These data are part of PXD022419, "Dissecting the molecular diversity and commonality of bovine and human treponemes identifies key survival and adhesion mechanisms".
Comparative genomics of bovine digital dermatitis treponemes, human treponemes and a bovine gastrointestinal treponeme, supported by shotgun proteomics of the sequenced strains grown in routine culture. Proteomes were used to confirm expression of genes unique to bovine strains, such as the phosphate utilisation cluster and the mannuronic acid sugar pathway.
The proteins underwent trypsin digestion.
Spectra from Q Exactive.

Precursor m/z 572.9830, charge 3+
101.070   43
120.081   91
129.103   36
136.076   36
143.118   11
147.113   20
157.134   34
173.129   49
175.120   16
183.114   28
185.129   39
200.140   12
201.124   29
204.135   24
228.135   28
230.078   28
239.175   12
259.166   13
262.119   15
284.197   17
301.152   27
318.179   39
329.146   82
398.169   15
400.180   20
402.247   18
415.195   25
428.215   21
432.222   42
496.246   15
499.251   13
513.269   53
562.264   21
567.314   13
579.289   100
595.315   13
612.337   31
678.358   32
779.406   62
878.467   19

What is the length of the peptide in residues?
It has 16 residues.

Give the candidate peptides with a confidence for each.
LAVNDVVQVTVFNNGK, probability 99%

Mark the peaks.
147.11 -> y1 | 204.14 -> y2 | 318.18 -> y3 | 432.22 -> y4 | 579.29 -> y5 | 678.36 -> y6 | 779.41 -> y7 | 878.47 -> y8 | 185.13 -> b2 | 284.20 -> b3 | 513.27 -> b5 | 612.34 -> b6 | 129.10 -> y1-H2O | 301.15 -> y3-NH3 | 415.20 -> y4-NH3 | 562.26 -> y5-NH3 | 496.25 -> b5-NH3 | 595.32 -> b6-NH3 | 157.13 -> a2 | 173.13 -> internal-VT-CO | 183.11 -> internal-VT-H2O | 200.14 -> internal-VQ-CO | 201.12 -> internal-VT | 228.14 -> internal-VQ | 230.08 -> internal-ND | 262.12 -> internal-FN | 329.15 -> internal-VND | 428.22 -> internal-VNDV | 101.07 -> immonium Q | 120.08 -> immonium F

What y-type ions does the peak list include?
y1, y2, y3, y4, y5, y6, y7 and y8.